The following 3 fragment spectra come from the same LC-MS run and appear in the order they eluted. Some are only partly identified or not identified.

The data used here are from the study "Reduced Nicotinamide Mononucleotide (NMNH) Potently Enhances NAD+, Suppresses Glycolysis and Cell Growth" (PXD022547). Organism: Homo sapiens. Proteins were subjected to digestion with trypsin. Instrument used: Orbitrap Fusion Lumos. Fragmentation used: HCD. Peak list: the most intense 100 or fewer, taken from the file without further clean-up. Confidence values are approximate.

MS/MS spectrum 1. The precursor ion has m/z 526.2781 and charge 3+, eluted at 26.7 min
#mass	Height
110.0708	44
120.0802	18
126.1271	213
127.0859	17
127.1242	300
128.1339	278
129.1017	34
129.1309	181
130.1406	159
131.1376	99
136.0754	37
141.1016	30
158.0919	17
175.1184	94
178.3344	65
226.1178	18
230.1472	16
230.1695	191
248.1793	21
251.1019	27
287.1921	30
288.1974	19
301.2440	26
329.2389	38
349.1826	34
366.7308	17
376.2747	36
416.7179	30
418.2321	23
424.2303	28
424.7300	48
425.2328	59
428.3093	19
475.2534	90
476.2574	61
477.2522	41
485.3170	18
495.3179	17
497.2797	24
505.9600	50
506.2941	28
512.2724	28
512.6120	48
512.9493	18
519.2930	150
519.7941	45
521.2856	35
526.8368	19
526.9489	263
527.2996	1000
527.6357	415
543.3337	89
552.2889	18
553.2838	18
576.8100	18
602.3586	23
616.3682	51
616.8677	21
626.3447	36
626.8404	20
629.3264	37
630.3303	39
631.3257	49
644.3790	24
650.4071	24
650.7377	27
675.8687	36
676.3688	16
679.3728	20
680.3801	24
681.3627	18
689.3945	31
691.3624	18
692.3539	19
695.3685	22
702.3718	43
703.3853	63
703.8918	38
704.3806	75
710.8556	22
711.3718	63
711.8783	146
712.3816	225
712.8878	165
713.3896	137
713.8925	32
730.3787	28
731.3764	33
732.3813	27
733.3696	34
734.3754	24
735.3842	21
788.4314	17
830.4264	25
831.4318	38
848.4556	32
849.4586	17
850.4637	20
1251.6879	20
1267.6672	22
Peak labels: 175.12 y1 +R, 230.15 y4++ +GR[Methyl]G, 679.37 y6 +GY, 424.23 y8++ +PA, 287.19 b1 +[TMT6plex]-G, 418.23 b2 +M, 475.25 b3 +G, 629.33 b5 +PG, 730.38 b6 +T, 158.09 y1-NH3, 733.37 y7-NH3, 830.43 y8-NH3, 136.08 imm Y, 230.17 whole tag, 126.13 reporter ion, 127.12 reporter ion, 128.13 reporter ion, 129.13 reporter ion, 130.14 reporter ion, 131.14 reporter ion, 734.38 y7-NH3 M+1, 735.38 y7-NH3 M+2
Possible sequences:
1. [TMT6plex]-GMGPGTPAGYGR[Methyl]GR - 0.85

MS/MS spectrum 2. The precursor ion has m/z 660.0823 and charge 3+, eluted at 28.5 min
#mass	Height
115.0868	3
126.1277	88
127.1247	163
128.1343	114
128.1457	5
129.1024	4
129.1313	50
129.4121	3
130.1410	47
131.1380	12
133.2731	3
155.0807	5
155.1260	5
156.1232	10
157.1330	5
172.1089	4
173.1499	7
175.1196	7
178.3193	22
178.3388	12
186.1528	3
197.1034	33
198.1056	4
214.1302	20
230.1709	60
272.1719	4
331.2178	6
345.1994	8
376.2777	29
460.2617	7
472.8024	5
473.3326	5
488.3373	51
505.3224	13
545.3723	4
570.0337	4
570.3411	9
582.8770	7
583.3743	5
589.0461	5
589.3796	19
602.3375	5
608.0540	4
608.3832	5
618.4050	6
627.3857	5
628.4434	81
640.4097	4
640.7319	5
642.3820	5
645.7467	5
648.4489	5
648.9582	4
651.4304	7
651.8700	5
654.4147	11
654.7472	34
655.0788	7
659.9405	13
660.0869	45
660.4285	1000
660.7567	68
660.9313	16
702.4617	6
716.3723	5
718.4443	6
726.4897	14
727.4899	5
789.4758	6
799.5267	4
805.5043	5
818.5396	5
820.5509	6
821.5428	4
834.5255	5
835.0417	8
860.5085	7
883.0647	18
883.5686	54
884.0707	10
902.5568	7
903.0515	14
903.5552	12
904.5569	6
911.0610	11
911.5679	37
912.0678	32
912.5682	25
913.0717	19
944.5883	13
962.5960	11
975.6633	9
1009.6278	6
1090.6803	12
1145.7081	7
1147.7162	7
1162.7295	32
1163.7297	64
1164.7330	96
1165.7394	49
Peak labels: 175.12 y1 +R, 272.17 y2 +P, 726.49 y4 +PK[TMT6plex], 648.45 y7++ +VK[TMT6plex]I, 834.53 y11++, 883.06 y12++ +P, 589.05 y12+++, 214.13 b2 +GR, 570.34 b9++, 902.56 b13++, 197.10 b2-NH3, 654.41 prec-NH3+++, 660.09 prec+++, 230.17 whole tag, 126.13 reporter ion, 127.12 reporter ion, 128.13 reporter ion, 129.13 reporter ion, 130.14 reporter ion, 131.14 reporter ion, 198.11 b2-NH3 M+1, 727.49 y4 M+1, 903.05 b13++ M+1, 903.56 b13++ M+2
Possible sequences:
1. GRPAATEVK[TMT6plex]IPK[TMT6plex]PR - 0.80

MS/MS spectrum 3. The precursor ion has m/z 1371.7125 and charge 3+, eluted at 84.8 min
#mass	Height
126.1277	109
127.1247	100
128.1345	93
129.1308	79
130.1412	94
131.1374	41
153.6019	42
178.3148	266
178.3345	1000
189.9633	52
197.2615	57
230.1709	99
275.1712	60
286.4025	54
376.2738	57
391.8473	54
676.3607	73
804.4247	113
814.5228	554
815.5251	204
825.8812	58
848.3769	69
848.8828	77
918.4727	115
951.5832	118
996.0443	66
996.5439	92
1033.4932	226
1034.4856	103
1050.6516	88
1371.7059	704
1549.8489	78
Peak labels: 376.27 y1 +K[TMT6plex], 814.52 y5, 951.58 y6 +H, 1050.65 y7 +V, 1549.85 y12, 996.04 y17++, 676.36 b5, 804.42 b6 +Q, 918.47 b7 +N, 1033.49 b8 +N[Deamidated], 230.17 whole tag, 126.13 reporter ion, 127.12 reporter ion, 128.13 reporter ion, 129.13 reporter ion, 130.14 reporter ion, 131.14 reporter ion, 815.53 y5 M+1, 996.54 y17++ M+1
Possible sequences:
1. [TMT6plex]-GAGFNQNN[Deamidated]GAGSENFGLGVVPVSASPSSVEVHPVLEK[TMT6plex] with an M+2 precursor - 0.85